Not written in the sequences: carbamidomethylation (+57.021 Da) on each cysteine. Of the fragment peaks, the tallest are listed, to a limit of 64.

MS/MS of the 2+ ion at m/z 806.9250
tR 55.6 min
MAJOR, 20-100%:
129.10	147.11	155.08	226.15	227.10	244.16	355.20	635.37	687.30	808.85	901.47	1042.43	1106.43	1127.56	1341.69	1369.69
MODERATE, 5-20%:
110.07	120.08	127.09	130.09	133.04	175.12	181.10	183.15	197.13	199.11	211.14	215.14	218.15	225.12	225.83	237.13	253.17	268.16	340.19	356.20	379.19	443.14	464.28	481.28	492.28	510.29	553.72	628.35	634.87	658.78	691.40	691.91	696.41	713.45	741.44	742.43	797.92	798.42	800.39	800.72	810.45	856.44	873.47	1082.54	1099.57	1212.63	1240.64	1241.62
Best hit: RPNIFLCPEIEPK
Confidence: 0.99
Elemental formula: C73H117N19O20S
Calculated mass: 1611.8443 Da
Mass error: -5.5 ppm
Cleavages seen: 7 of 12
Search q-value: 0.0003
From protein: SWI/SNF complex subunit SMARCC2 (SMARCC2, Q8TAQ2)
Protein's organism: Homo sapiens
Observed mass: 1611.835 Da
Stretches of unproven order: R1-F5, P8-E9
Peak labels:
147.11 y1+
244.16 y2+
628.35 b5+
741.44 b6+
901.47 b7+
1127.56 b9+
1240.64 b10+
1369.69 b11+
129.10 y1-H2O+
130.09 y1-NH3+
226.15 y2-H2O+
355.20 y3-H2O+
1341.69 y11-H2O+
237.13 b2-NH3+
713.45 a6+
873.47 a7+
1099.57 a9+
797.92 p-H2O++
798.42 p-NH3++
340.19 internal PEI
120.08 imm(F)
133.04 imm(C(cam))

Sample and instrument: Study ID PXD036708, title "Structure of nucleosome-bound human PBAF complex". The material is from Homo sapiens. Sample conditions: strain: Expi293F; material: purified recombinant PBAF complex bound to acetylated nucleosome; treatment: DSS cross-linking with ADP-BeF3. Digested with trypsin. Data were collected with HCD fragmentation on Q Exactive.